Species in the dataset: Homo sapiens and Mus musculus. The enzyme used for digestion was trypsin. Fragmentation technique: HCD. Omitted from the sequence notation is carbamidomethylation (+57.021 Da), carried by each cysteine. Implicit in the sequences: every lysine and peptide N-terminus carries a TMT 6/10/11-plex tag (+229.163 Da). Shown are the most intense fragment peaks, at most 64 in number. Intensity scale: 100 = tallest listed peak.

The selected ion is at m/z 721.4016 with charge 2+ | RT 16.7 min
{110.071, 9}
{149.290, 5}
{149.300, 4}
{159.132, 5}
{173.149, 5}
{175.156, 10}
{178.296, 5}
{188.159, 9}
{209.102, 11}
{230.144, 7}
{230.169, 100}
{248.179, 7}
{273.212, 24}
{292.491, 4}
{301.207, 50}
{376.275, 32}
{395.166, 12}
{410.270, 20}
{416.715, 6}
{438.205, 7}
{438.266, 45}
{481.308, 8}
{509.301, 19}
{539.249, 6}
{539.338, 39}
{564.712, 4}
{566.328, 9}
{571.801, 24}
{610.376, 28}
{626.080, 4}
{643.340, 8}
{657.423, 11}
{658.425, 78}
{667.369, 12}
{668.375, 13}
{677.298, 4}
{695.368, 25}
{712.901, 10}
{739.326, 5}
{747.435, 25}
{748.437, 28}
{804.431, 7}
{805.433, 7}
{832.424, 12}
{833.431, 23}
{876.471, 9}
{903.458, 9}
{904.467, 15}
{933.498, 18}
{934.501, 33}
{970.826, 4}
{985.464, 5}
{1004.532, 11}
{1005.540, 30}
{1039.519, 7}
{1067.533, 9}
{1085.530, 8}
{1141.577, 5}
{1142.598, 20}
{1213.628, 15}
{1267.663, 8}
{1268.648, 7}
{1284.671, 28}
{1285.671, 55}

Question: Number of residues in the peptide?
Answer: The peptide is 9 residues long.

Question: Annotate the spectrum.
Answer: y1 +K = 376.28, y2 +Y = 539.34, y3 +A = 610.38, y4 +H = 747.44, y5 +E = 876.47, y6 +G = 933.50, y7 +A = 1004.53, y8 +H = 1141.58, b1 +A = 301.21, b2 +H = 438.27, b3 +A = 509.30, b4 +G = 566.33, b5 +E = 695.37, b6 +H = 832.42, b6(2+) = 416.72, b7 +A = 903.46, a1 = 273.21, a2 = 410.27, a3 = 481.31, a5 = 667.37, a6 = 804.43, internal HAGE = 395.17, H immonium = 110.07, cleaved tag = 230.17, a6 isotope = 805.43

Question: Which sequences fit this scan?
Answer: AHAGEHAYK
Confidence in the match: confident, 99%

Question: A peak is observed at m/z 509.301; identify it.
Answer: The annotation at m/z 509.301 is b3, which stands for the first 3 residues (AHA), charge 1+.